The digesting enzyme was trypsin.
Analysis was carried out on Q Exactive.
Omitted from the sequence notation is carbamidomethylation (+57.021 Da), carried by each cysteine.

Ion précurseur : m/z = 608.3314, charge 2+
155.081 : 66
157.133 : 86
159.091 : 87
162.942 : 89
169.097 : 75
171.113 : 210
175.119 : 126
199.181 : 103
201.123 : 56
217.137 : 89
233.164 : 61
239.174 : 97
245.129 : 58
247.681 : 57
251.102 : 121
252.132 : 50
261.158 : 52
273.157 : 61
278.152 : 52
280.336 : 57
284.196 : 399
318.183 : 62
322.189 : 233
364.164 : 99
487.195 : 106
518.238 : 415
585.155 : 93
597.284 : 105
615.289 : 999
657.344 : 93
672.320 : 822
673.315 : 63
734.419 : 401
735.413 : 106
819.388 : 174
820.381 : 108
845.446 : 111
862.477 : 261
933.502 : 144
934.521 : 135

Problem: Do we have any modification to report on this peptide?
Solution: No, nothing to report.

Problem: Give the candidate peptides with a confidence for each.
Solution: GILLFGPPGCGK 0.99

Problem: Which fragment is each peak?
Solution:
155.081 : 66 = internal GP
157.133 : 86 = unassigned
159.091 : 87 = unassigned
162.942 : 89 = unassigned
169.097 : 75 = unassigned
171.113 : 210 = b(2)
175.119 : 126 = unassigned
199.181 : 103 = unassigned
201.123 : 56 = unassigned
217.137 : 89 = unassigned
233.164 : 61 = internal LF-CO
239.174 : 97 = unassigned
245.129 : 58 = unassigned
247.681 : 57 = unassigned
251.102 : 121 = unassigned
252.132 : 50 = internal GPP
261.158 : 52 = internal LF
273.157 : 61 = unassigned
278.152 : 52 = unassigned
280.336 : 57 = unassigned
284.196 : 399 = b(3)
318.183 : 62 = unassigned
322.189 : 233 = unassigned
364.164 : 99 = y(3)
487.195 : 106 = unassigned
518.238 : 415 = y(5)
585.155 : 93 = unassigned
597.284 : 105 = unassigned
615.289 : 999 = y(6)
657.344 : 93 = unassigned
672.320 : 822 = y(7)
673.315 : 63 = unassigned
734.419 : 401 = unassigned
735.413 : 106 = unassigned
819.388 : 174 = y(8)
820.381 : 108 = unassigned
845.446 : 111 = unassigned
862.477 : 261 = unassigned
933.502 : 144 = unassigned
934.521 : 135 = unassigned

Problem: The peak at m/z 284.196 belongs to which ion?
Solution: At m/z 284.196: b(3), corresponding to the first 3 residues (GIL), charge 1+.